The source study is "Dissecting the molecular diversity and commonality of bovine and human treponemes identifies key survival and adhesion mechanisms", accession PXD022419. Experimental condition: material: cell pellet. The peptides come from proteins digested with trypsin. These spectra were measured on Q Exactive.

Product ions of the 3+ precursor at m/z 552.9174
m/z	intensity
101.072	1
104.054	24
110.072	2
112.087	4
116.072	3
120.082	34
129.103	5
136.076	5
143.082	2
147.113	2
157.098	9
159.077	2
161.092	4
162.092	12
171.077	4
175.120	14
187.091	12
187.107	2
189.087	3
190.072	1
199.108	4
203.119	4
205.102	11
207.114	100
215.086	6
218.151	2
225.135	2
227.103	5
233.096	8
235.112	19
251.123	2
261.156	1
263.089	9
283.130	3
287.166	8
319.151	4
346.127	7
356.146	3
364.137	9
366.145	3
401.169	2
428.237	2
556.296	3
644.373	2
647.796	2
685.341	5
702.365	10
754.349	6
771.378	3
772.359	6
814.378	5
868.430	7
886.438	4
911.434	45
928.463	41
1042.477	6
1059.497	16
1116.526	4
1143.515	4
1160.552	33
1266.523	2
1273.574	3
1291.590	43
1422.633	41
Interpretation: SFMMTMPEEQNRR (prob. 99%)
Mods: none
Formula: C67H109N21O22S3
Theoretical neutral mass: 1655.7218 Da
Mass error: +5.2 ppm
Share of listed intensity explained: 82%
Neutral mass: 1655.730 Da
Fragment assignments:
- 101.072: imm Q
- 104.054: imm M
- 112.087: imm R-NH3
- 120.082: imm F
- 175.120: y1
- 199.108: int(PE-CO)
- 205.102: int(MT-CO)
- 207.114: a2
- 215.086: int(MT-H2O)
- 227.103: int(PE)
- 233.096: int(MT)
- 235.112: b2
- 263.089: int(MM)
- 287.166: y4(2+)
- 346.127: int(MMT-H2O)
- 356.146: int(PEE)
- 364.137: int(MMT)
- 428.237: y3-NH3
- 556.296: y4-NH3
- 685.341: y5-NH3
- 702.365: y5
- 754.349: int(PEEQNR)
- 814.378: y6-NH3
- 911.434: y7-NH3
- 928.463: y7
- 1042.477: y8-NH3
- 1059.497: y8
- 1143.515: y9-NH3
- 1160.552: y9
- 1273.574: y10-H2O
- 1291.590: y10
- 1422.633: y11